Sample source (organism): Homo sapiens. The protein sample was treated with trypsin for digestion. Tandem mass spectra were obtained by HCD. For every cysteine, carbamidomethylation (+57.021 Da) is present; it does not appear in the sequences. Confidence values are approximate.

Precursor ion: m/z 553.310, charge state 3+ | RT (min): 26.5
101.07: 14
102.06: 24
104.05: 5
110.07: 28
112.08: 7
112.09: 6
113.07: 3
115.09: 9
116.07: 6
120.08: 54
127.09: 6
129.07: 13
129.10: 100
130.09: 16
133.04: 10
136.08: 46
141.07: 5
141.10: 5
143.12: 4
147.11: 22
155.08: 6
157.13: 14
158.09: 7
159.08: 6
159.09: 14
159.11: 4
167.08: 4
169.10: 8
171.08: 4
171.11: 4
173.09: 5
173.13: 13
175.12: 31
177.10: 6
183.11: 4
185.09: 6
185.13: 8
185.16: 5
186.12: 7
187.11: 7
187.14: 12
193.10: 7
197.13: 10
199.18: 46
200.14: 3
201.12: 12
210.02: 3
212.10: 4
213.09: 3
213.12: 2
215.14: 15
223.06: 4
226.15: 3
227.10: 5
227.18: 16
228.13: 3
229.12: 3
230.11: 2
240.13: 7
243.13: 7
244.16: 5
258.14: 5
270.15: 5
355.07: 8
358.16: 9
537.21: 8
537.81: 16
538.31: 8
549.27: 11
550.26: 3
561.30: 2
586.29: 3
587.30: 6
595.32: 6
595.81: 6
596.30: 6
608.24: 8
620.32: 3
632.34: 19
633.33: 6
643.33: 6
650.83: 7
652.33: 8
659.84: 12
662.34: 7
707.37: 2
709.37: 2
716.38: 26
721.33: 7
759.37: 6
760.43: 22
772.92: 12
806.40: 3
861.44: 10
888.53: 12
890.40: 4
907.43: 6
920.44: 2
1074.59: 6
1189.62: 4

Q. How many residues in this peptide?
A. Residue count: 13.

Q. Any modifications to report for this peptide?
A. No reportable modification.

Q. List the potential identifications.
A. ILIEDWKKAREEK - very likely

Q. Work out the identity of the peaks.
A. y1 = 147.11 | y4 = 561.30 | y5 = 632.34 | y6 = 760.43 | y7 = 888.53 | y8 = 1074.59 | y8^2 = 537.81 | y9 = 1189.62 | y9^2 = 595.32 | y10^2 = 659.84 | y11^2 = 716.38 | y12^2 = 772.92 | b2 = 227.18 | y1-H2O = 129.10 | y1-NH3 = 130.09 | y2-H2O = 258.14 | y10-H2O^2 = 650.83 | y11-H2O^2 = 707.37 | a2 = 199.18 | IED internal = 358.16 | E immonium = 102.06 | R-NH3 immonium = 112.09 | W immonium = 159.09